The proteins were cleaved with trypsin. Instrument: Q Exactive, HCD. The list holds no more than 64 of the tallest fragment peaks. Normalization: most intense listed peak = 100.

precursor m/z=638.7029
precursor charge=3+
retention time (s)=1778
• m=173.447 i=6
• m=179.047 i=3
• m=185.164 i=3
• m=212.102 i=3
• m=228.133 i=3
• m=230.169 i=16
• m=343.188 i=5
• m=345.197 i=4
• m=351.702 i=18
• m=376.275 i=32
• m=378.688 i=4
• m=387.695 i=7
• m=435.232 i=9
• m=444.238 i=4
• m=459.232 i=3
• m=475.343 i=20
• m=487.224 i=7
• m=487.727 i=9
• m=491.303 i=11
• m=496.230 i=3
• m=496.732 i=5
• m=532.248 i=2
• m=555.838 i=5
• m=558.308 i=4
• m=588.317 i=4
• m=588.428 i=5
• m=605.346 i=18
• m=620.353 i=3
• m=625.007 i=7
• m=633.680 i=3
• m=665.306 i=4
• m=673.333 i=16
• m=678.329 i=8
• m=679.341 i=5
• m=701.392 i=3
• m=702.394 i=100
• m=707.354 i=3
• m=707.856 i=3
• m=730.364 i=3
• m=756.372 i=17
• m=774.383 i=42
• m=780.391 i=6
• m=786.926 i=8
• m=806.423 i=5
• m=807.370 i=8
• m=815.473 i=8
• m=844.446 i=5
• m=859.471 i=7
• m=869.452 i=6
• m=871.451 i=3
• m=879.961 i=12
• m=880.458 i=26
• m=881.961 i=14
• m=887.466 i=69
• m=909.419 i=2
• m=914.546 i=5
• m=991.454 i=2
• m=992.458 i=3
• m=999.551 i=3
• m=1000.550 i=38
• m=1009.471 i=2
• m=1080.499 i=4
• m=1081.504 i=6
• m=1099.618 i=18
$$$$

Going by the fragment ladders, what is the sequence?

The neutral mass is 1913.087 Da for the 3+ precursor at m/z 638.7029.

We read the y series from the C-terminus, starting from water plus a proton (19.018):
y1 376.275: +357.257 = K(+229.16)
y2 491.303: +115.028 = D
y3 605.346: +114.043 = N
y4 702.394: +97.048 = P
y5 815.473: +113.079 = L/I
y6 914.546: +99.073 = V
Remaining mass between the last y ion and MH+: 999.55 = residues left unassigned

b series, N-terminal residue first, counted from a proton (1.007):
b1 345.197: +344.190 = D with the terminal +229.16
b3 558.308: +213.111 = possibly G + R, or N + V (order not shown)
b4 673.333: +115.025 = D
b5 774.383: +101.050 = T
b6 887.466: +113.083 = L/I
b7 1000.550: +113.084 = L/I
b8 1099.618: +99.068 = V

These singly charged ions give only part of the sequence: (tmt)-D[gap 213.111]DTLLVLPNDK(tmt). I and L are not distinguished.

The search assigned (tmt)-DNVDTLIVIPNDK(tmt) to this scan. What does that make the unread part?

213.111: NV, 213.111 by calculation
Its calculated mass is 1913.088 Da, and the precursor gives 1913.087.

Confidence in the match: 99%
What each peak is:
  376.275 y1
  491.303 y2
  605.346 y3
  702.394 y4
  351.702 y4 2+
  815.473 y5
  914.546 y6
  345.197 b1
  558.308 b3
  673.333 b4
  774.383 b5
  887.466 b6
  1000.550 b7
  1099.618 b8
  588.317 y3-NH3
  343.188 y4-NH3 2+
  756.372 b5-H2O
  869.452 b6-H2O
  859.471 a6
  212.102 internal-PN
  230.169 tag ion